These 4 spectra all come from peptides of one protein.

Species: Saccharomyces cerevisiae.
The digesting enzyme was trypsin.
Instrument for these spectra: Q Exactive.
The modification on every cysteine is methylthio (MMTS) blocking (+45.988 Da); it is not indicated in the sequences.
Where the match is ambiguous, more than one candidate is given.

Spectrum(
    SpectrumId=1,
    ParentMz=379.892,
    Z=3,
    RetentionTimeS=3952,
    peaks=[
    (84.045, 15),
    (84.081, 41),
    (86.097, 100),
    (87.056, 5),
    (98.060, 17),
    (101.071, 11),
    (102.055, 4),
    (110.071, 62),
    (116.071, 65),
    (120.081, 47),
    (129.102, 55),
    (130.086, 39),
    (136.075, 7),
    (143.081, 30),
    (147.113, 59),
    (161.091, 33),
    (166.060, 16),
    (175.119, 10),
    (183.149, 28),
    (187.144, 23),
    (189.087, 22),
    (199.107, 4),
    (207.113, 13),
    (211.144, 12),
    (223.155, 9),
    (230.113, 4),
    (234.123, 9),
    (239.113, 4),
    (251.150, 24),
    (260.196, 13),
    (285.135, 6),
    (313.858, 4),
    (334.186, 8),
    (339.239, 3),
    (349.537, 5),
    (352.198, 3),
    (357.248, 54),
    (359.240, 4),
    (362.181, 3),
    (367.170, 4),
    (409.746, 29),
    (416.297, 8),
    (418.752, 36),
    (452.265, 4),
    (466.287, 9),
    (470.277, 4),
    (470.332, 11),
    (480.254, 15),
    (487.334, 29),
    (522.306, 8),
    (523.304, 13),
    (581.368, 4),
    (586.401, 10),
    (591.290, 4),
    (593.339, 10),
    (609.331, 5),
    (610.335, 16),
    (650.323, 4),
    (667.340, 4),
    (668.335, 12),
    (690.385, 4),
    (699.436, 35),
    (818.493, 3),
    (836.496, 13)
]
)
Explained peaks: 84.05 (Imm-Q-NH3) | 84.08 (Imm-K-NH3) | 86.10 (Imm-L/I) | 101.07 (Imm-Q) | 110.07 (Imm-H) | 129.10 (y1-H2O) | 130.09 (y1-NH3) | 147.11 (y1) | 161.09 (a2) | 183.15 (LP-CO internal) | 189.09 (b2) | 211.14 (LP internal) | 223.16 (IH-CO internal) | 230.11 (TQ internal) | 239.11 (HT internal) | 251.15 (IH internal) | 260.20 (y2) | 334.19 (TIH-H2O internal) | 339.24 (y3-H2O) | 352.20 (TIH internal) | 357.25 (y3) | 367.17 (HTQ internal) | 409.75 (y7-H2O(2+)) | 418.75 (y7(2+)) | 466.29 (y8-H2O(2+)) | 470.33 (y4) | 480.25 (IHTQ internal) | 581.37 (y5-NH3) | 650.32 (b6-H2O) | 668.34 (b6) | 699.44 (y6) | 818.49 (y7-H2O) | 836.50 (y7)
Likeliest peptide: STIHTQLPIK
Conf.: 99%
Alternatives: none

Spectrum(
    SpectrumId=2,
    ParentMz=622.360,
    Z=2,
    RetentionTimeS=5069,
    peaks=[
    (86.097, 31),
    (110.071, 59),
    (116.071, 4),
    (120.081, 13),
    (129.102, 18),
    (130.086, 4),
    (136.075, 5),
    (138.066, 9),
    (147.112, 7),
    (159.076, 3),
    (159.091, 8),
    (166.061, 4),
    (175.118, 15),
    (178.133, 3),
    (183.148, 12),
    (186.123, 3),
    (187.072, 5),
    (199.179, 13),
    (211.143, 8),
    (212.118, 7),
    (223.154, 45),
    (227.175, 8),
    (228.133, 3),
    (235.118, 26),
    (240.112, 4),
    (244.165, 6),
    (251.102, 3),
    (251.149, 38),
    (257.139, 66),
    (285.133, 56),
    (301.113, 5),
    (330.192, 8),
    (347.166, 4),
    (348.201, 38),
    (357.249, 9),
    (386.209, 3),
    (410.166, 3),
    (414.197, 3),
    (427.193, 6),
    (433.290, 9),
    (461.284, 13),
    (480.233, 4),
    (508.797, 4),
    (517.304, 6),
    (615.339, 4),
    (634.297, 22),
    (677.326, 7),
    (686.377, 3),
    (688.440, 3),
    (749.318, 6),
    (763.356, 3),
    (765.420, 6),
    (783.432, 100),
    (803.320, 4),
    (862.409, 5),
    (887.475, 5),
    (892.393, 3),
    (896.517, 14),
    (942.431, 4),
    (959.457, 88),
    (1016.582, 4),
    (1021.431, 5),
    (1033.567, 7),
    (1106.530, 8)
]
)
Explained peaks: 86.10 (Imm-L/I) | 110.07 (Imm-H) | 129.10 (y1-H2O) | 130.09 (y1-NH3) | 147.11 (y1) | 183.15 (a2) | 211.14 (b2) | 330.19 (b3-H2O) | 348.20 (b3) | 357.25 (y3) | 427.19 (PAGSN internal) | 433.29 (a4) | 461.28 (b4) | 615.34 (y6) | 686.38 (y7) | 765.42 (y8-H2O) | 783.43 (y8) | 887.48 (b9) | 896.52 (y9) | 1033.57 (y10)
Likeliest peptide: LPHIPAGSNPLK
Conf.: 99%
Alternatives: none

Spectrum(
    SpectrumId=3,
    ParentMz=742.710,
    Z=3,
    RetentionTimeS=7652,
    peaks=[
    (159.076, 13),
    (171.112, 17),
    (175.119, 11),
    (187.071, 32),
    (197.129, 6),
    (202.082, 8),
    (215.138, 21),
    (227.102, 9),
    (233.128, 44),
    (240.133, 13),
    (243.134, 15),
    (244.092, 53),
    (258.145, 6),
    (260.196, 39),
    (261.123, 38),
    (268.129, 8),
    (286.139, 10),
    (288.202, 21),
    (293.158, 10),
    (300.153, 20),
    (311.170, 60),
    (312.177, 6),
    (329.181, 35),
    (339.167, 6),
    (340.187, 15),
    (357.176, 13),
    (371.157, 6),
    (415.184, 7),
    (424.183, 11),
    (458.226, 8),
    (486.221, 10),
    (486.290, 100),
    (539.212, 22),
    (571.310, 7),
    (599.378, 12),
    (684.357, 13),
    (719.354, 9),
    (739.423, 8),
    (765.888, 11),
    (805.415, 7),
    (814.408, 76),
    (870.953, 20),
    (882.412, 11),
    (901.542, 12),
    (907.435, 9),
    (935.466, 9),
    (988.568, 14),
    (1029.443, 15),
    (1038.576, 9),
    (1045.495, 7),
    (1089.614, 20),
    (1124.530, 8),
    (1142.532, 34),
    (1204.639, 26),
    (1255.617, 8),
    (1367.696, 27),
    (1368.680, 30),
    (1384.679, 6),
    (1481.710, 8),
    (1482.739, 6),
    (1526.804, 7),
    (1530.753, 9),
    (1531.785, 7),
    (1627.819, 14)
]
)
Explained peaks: 159.08 (a2) | 171.11 (GI internal) | 187.07 (b2) | 215.14 (IE-CO internal) | 227.10 (PE internal) | 233.13 (PY-CO internal) | 243.13 (IE internal) | 244.09 (b3) | 260.20 (y2) | 261.12 (PY internal) | 286.14 (DGI internal) | 300.15 (GIE internal) | 329.18 (a4) | 339.17 (b4-H2O) | 340.19 (ELP internal) | 357.18 (b4) | 415.18 (DGIE internal) | 424.18 (PYY internal) | 458.23 (a5) | 486.22 (b5) | 486.29 (y4) | 539.21 (PYYD internal) | 599.38 (y5) | 684.36 (y12(2+)) | 765.89 (y13(2+)) | 805.42 (y14-H2O(2+)) | 814.41 (y14(2+)) | 870.95 (y15(2+)) | 901.54 (y8) | 935.47 (y16(2+)) | 988.57 (y9) | 1089.61 (y10) | 1204.64 (y11) | 1367.70 (y12) | 1530.75 (y13) | 1627.82 (y14)
Likeliest peptide: ADGIELPYYDTSSSKIPELK
Conf.: 99%
Alternatives: none

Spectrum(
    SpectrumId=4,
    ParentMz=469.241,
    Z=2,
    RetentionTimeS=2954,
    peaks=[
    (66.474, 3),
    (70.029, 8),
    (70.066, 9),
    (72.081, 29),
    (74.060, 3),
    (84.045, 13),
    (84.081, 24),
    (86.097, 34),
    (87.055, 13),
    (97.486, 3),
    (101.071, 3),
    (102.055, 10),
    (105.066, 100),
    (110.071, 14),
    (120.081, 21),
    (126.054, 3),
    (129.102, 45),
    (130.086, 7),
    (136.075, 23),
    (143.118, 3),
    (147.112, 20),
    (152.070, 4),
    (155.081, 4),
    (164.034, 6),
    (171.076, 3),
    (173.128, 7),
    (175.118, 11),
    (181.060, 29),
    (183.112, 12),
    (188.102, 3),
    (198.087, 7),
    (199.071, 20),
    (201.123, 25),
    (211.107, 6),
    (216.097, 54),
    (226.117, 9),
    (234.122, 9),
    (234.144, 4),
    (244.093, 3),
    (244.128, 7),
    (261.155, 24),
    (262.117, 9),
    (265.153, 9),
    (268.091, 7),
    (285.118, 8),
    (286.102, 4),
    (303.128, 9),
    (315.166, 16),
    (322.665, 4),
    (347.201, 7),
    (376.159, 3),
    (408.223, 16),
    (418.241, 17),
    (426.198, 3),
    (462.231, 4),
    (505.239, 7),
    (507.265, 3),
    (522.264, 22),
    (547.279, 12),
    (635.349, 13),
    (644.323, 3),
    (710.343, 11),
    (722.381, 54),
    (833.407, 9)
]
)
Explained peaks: 84.05 (Imm-Q-NH3) | 84.08 (Imm-K-NH3) | 86.10 (Imm-L/I) | 87.06 (Imm-N) | 101.07 (Imm-Q) | 120.08 (Imm-F) | 129.10 (y1-H2O) | 130.09 (y1-NH3) | 147.11 (y1) | 188.10 (a2) | 198.09 (b2-H2O) | 199.07 (b2-NH3) | 216.10 (b2) | 244.13 (y2-NH3) | 261.16 (y2) | 285.12 (b3-H2O) | 286.10 (b3-NH3) | 303.13 (b3) | 315.17 (SLN internal) | 376.16 (NFN internal) | 408.22 (y3) | 462.23 (SLNF internal) | 505.24 (y4-NH3) | 522.26 (y4) | 635.35 (y5) | 722.38 (y6) | 833.41 (y7-NH3)
Likeliest peptide: SQSLNFNK
Conf.: 99%
Alternatives: none

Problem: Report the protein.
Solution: Arrestin-related trafficking adapter 6 (ALY1, P36117).

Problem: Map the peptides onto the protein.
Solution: STIHTQLPIK (316-325), LPHIPAGSNPLK (425-436), ADGIELPYYDTSSSKIPELK (692-711), SQSLNFNK (822-829).

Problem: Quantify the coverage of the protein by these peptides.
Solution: Together they cover 50 out of 915 residues (5%).